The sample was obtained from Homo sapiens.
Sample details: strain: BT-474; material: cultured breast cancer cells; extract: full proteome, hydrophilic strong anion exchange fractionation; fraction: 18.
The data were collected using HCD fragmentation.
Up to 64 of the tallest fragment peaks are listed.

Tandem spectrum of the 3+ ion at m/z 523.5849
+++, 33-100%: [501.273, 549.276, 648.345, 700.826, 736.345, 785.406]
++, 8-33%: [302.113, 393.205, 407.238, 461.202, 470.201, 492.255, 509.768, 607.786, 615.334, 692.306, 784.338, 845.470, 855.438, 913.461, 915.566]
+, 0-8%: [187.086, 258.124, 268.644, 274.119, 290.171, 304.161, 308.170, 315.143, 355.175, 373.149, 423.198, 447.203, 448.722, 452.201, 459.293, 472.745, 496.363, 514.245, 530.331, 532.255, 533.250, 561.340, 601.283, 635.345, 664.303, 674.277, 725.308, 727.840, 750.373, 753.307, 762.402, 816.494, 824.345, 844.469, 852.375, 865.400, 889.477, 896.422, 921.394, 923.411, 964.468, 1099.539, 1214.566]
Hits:
  PAWDWQHVGPGYR - 0.99
Molecular formula: C74H97N21O18 | Monoisotopic mass: 1567.7320 Da | Precursor error: +0.5 ppm | Explained intensity: 55% | Backbone bonds with an ion: 9 of 12 | Protein's organism: Homo sapiens | Observed mass: 1567.733 Da | Order not fixed by the main ion series: P10-R13
Annotation: {"internal AW": 258.124, "internal WD-CO": 274.119, "internal WD": 302.113, "internal WQ": 315.143, "b_3": 355.175, "internal AWD": 373.149, "y_7^2+": 393.205, "y_8-NH3^2+": 448.722, "internal WQH": 452.201, "b_7^2+": 461.202, "b_4": 470.201, "y_4": 492.255, "y_5-NH3": 532.255, "y_5": 549.276, "y_10^2+": 607.786, "y_6": 648.345, "y_11^2+": 700.826, "y_12^2+": 736.345, "b_6": 784.338, "y_7": 785.406, "y_8": 913.461, "b_7": 921.394, "y_9": 1099.539, "y_10": 1214.566}